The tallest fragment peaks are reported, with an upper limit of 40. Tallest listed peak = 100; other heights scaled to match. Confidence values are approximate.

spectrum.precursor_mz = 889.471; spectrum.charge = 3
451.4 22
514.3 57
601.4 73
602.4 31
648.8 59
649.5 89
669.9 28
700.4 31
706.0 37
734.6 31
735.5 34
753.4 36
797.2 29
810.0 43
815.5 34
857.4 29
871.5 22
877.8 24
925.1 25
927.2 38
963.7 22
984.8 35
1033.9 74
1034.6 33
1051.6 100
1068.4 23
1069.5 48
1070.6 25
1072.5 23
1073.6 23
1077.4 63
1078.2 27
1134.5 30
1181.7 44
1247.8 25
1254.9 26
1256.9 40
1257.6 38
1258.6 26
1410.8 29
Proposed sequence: [+304.2071]-FSGNFLVNLLGQWADVSGGGPAR
Certainty: highly likely, 90%
Calculated mass: 2665.3937 Da; Share of listed intensity explained: 46%; Protein match: Protein transport protein Sec61 subunit alpha isoform 2 (SEC61A2, Q9H9S3); Protein positions: 312-334; Species: Homo sapiens; Observed mass: 2665.391 Da
Marked peaks: y6 (514.3); y7 (601.4); y7 isotope (602.4); y8 (700.4); y9 (815.5); b5 (857.4); b16^2+ (1033.9); b7-H2O (1051.6); b17-H2O^2+ (1068.4); b7 (1069.5); b7 isotope (1070.6); y11 (1072.5); b17^2+ (1077.4); b19^2+ (1134.5); y13 (1257.6); y13 isotope (1258.6)

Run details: This sample is of Homo sapiens origin. Experimental condition: strain: HEK293T; material: cultured cells; extract: AHA-labelled newly synthesized proteins, streptavidin enrichment. Enzyme used for proteolysis: trypsin. Note that the data were acquired on Orbitrap Fusion Lumos with CID fragmentation. The fragment scans are low resolution (about ±0.5 m/z).